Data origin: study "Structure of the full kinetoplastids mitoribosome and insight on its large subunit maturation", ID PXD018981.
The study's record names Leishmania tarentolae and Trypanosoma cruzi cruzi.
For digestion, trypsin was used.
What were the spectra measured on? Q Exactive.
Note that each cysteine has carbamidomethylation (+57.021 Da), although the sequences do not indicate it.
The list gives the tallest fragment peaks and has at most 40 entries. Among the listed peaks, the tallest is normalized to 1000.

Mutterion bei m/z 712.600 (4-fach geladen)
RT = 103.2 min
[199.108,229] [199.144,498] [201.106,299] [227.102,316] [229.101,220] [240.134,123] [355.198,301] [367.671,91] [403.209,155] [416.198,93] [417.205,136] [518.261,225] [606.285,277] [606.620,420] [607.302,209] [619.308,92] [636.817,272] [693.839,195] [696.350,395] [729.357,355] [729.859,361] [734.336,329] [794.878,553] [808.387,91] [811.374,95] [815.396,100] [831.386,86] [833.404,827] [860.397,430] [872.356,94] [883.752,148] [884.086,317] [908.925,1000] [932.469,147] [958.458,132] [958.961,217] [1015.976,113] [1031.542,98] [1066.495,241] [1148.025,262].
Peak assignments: 696.350 (y_5) | 811.374 (y_6 +D) | 636.817 (y_10^2) | 693.839 (y_11^2 +N) | 729.357 (y_12^2 +A) | 794.878 (y_13^2 +M) | 860.397 (y_14^2 +M) | 908.925 (y_15^2 +P) | 606.285 (y_15^3) | 958.458 (y_16^2 +V) | 1015.976 (y_17^2 +D) | 1066.495 (y_18^2 +T) | 1148.025 (y_19^2 +Y) | 808.387 (y_20^3 +K) | 883.752 (y_22^3 +PE) | 199.144 (b_2 +VV) | 932.469 (b_8) | 1031.542 (b_9 +V) | 199.108 (internal PE-CO) | 201.106 (internal PM-CO) | 227.102 (internal PE) | 229.101 (internal PM) | 355.198 (internal PEK) | 518.261 (internal PEKY) | 619.308 (internal PEKYT) | 734.336 (internal PEKYTD) | 606.620 (y_15^3 13C) | 729.859 (y_12^2 13C) | 884.086 (y_22^3 13C) | 958.961 (y_16^2 13C)
Rank 1: VVPEKYTDVPMMANPARHDYMNIR
Confidence: very strong
Formula: C124H195N35O36S3; Calculated mass: 2846.3666 Da; Bond coverage: 14 of 23; Species: Leishmania tarentolae